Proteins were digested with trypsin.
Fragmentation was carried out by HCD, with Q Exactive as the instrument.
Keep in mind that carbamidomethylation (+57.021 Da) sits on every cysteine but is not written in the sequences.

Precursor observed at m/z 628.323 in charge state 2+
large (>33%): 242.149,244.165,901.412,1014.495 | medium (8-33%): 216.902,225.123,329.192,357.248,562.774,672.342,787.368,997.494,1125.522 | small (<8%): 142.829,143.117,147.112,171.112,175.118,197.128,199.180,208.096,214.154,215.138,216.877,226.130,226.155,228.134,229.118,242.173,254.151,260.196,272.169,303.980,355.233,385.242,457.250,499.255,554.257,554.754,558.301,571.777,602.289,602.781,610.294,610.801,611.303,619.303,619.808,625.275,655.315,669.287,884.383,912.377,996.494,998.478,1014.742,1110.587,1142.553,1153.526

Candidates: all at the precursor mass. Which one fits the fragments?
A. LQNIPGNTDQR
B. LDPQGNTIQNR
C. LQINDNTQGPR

Selected: C, LQINDNTQGPR. Matched b and y ion counts: 6 for A, 4 for B and 13 for C.

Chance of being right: 0.99
Peak annotations: 175.118 = y1, 214.154 = a2, 225.123 = b2-NH3, 228.134 = internal IN, 242.149 = b2, 272.169 = y2, 329.192 = y3, 355.233 = b3, 457.250 = y4, 558.301 = y5, 562.774 = y10-H2O^2, 571.777 = y10^2, 619.808 = precursor-NH3^2, 655.315 = y6-NH3, 672.342 = y6, 787.368 = y7, 884.383 = y8-NH3, 901.412 = y8, 996.494 = y9-H2O, 1014.495 = y9, 1125.522 = y10-NH3, 1142.553 = y10